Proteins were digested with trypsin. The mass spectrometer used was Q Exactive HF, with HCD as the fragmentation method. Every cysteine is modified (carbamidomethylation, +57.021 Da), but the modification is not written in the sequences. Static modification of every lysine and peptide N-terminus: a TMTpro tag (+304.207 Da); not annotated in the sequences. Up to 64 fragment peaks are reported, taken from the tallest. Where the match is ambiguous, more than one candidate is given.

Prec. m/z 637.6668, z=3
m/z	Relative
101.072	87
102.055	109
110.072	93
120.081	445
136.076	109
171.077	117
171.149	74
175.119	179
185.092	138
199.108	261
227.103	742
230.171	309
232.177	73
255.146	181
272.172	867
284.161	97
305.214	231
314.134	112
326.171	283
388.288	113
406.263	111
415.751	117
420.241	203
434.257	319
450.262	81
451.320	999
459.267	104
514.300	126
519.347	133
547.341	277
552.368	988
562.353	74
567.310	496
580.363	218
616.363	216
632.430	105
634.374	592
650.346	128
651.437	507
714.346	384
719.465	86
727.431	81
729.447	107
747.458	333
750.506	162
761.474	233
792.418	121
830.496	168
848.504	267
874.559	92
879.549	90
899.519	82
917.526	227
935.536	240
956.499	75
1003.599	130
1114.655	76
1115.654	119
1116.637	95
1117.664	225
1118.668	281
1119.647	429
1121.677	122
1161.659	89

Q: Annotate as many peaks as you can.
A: y1 +K 451.320; y2 +E 580.363; y3 +F 727.431; y6 +GGD 956.499; b1 +D 420.241; b2 +F 567.310; b3 +M[+15.9949] 714.346; y2-H2O 562.353; b3-CH4SO 650.346; Imm-Q 101.072; Imm-E 102.055; Imm-F 120.081; whole tag 305.214

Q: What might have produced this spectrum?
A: DFM[+15.9949]IQGGDFEK
Assignment confidence: 99%
Competing matches: none close